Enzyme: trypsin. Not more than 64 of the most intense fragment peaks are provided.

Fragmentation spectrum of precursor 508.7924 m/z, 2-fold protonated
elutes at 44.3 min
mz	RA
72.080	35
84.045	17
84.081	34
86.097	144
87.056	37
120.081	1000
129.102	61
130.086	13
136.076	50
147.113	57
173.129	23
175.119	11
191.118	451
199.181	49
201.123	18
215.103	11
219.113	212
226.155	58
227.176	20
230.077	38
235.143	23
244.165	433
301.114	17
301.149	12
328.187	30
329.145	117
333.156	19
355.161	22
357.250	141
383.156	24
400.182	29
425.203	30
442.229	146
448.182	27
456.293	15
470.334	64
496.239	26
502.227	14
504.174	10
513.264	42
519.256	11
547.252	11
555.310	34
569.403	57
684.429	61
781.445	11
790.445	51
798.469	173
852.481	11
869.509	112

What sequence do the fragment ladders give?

The precursor, m/z 508.7924 with charge state 2+, has neutral mass 1015.570 Da.

From the C-terminus, the y series, with water plus one proton (19.018) as its origin:
y1 147.113: +128.095 = K
y2 244.165: +97.052 = P
y3 357.250: +113.085 = L/I
y4 470.334: +113.084 = L/I
y5 569.403: +99.069 = V
y6 684.429: +115.026 = D
y7 798.469: +114.040 = N
y8 869.509: +71.040 = A
MH+ minus the last y ion: 147.07 = F

b series, read from the N-terminus, starting from a proton (1.007):
b2 219.113: +218.106 = possibly A + F (order not shown)
b3 333.156: +114.043 = N
b4 448.182: +115.026 = D
b5 547.252: +99.070 = V

The matched peptide reads FANDVILPK and has a calculated mass of 1015.570 Da. Note that the steps do not separate L from I.

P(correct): 99%
Fragment ions:
* 72.08 = imm V
* 84.08 = imm K-NH3
* 86.10 = imm L/I
* 87.06 = imm N
* 120.08 = imm F
* 129.10 = y_1-H2O
* 130.09 = y_1-NH3
* 147.11 = y_1
* 191.12 = a_2
* 199.18 = internal-IL-CO
* 215.10 = internal-DV
* 219.11 = b_2
* 226.16 = y_2-H2O
* 227.18 = internal-IL
* 230.08 = internal-ND
* 244.17 = y_2
* 301.11 = internal-AND
* 328.19 = internal-DVI
* 329.15 = internal-NDV
* 333.16 = b_3
* 357.25 = y_3
* 400.18 = internal-ANDV
* 442.23 = internal-NDVI
* 448.18 = b_4
* 470.33 = y_4
* 519.26 = a_5
* 547.25 = b_5
* 569.40 = y_5
* 684.43 = y_6
* 781.45 = y_7-NH3
* 798.47 = y_7
* 852.48 = y_8-NH3
* 869.51 = y_8